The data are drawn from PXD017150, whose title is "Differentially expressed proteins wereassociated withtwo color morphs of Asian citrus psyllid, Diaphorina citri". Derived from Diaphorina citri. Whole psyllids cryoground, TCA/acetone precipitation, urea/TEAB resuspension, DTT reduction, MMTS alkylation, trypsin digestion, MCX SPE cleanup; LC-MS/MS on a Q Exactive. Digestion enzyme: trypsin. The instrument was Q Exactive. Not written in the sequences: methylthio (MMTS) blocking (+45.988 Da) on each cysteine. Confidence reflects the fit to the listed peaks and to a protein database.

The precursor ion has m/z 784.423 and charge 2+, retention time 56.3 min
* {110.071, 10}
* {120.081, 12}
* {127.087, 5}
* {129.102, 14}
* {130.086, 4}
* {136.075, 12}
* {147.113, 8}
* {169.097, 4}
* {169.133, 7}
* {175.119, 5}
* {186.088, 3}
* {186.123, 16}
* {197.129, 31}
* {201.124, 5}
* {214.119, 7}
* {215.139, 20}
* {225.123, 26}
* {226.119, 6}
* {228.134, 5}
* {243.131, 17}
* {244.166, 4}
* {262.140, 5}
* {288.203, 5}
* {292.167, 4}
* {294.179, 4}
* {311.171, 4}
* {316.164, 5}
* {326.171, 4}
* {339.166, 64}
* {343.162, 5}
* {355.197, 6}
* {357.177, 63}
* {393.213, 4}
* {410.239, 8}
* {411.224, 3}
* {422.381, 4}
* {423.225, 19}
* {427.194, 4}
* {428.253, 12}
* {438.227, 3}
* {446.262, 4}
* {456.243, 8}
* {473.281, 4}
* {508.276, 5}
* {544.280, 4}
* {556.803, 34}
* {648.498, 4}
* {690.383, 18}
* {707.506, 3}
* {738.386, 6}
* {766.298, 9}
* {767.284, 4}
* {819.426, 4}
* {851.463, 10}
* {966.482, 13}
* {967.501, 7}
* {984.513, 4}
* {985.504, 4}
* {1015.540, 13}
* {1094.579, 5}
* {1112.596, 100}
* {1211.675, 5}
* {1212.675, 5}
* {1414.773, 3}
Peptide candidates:
- EINVPPVEPFAIDK - firm, 99%
Theoretical neutral mass: 1566.8294 Da; Explained intensity: 76%; Bond coverage: 9 of 13; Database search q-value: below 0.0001; Precursor neutral mass: 1566.831 Da; Order not fixed by the main ion series: E1-I2, P6-V7, P9-F10, A11-I12
Identified fragments: imm. F (120.08); y1-H2O (129.10); y1-NH3 (130.09); y1 (147.11); int. VP-CO (169.13); int. NV-CO (186.12); int. VP (197.13); int. NV (214.12); a2 (215.14); b2-H2O (225.12); int. IN (228.13); b2 (243.13); y2 (262.14); int. VPP (294.18); int. NVP (311.17); int. PFA (316.16); int. PVE (326.17); b3-H2O (339.17); b3 (357.18); int. PPVE (423.23); y4-H2O (428.25); y4 (446.26); b4 (456.24); y9++ (508.28); int. PFAID (544.28); y10++ (556.80); y6 (690.38); y7 (819.43); y9 (1015.54); y10-H2O (1094.58); y10 (1112.60); y11 (1211.68); y11 isotope (1212.68)